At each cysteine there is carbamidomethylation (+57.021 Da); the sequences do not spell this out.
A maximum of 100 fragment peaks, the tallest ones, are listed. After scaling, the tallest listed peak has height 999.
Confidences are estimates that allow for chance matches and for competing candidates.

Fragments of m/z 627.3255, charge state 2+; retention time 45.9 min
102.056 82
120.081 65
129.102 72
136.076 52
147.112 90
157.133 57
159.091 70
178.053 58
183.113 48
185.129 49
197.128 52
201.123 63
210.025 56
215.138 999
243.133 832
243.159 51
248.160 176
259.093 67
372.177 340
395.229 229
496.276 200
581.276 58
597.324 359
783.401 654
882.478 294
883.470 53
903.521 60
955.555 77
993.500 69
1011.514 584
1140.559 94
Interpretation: LEEVWTTFTK [confident, 99%]
Mods: none
Theoretical neutral mass: 1252.6340 Da
Mass error: +2.0 ppm
Share of listed intensity explained: 88%
Bond coverage: 9 of 9
Protein match: DNA-directed RNA polymerase subunit beta' (rpoC, A0A9R0U633)
Location: 219-228
Organism: Amycolatopsis mediterranei
Observed mass: 1252.636 Da
Residues the ladder does not order: none
Ion assignments: 102.06 -> E immonium | 120.08 -> F immonium | 129.10 -> y1-H2O+ | 147.11 -> y1+ | 159.09 -> W immonium | 215.14 -> a2+ | 243.13 -> b2+ | 248.16 -> y2+ | 259.09 -> internal EE | 372.18 -> b3+ | 395.23 -> y3+ | 496.28 -> y4+ | 597.32 -> y5+ | 783.40 -> y6+ | 882.48 -> y7+ | 993.50 -> y8-H2O+ | 1011.51 -> y8+ | 1140.56 -> y9+

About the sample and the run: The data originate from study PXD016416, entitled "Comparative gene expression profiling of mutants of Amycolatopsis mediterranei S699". Sample from Amycolatopsis mediterranei S699. Experimental condition: material: cells. The enzyme used for digestion was trypsin. Note that the instrument was Q Exactive.